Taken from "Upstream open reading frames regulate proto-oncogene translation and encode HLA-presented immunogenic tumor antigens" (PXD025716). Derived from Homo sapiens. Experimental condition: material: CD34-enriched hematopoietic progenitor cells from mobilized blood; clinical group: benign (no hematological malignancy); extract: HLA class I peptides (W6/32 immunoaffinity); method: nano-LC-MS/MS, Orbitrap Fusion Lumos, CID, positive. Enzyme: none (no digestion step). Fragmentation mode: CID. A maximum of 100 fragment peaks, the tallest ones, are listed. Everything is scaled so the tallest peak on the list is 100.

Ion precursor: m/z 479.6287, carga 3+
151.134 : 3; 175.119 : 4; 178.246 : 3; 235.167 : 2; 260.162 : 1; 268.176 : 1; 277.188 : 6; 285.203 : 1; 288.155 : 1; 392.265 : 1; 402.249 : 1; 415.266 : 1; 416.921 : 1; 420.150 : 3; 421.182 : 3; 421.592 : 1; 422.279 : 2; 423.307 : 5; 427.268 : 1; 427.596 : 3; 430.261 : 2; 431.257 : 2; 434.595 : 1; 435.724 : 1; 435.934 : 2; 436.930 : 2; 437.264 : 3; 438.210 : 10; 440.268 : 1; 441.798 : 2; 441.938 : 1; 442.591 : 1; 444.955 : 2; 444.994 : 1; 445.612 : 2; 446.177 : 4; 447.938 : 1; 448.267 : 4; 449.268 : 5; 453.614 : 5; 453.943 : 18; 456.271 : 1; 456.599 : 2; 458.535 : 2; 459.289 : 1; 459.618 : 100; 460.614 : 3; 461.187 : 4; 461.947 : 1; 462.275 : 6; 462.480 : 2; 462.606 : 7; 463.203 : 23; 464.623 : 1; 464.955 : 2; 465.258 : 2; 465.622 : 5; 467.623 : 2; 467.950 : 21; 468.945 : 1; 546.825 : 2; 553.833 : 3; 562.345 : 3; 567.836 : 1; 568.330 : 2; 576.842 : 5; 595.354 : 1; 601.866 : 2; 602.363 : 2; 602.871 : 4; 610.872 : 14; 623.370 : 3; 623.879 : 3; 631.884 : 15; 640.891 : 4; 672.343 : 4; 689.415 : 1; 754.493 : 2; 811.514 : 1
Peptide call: KRYQVKFRRR 90%
Modified residues: none | Backbone bonds with an ion: 6 of 9 | Neutral mass: 1435.864 Da | Order taken from the database: Q4-K6, F7-R8
Annotated peaks:
175.12 y1
268.18 b2-NH3
285.20 b2
402.25 b6++
430.26 b3-H2O
436.93 y9+++
437.26 y9+++ isotope
448.27 b3
553.83 b8++
568.33 y8-NH3++
576.84 y8++
623.37 b9-NH3++
631.88 b9++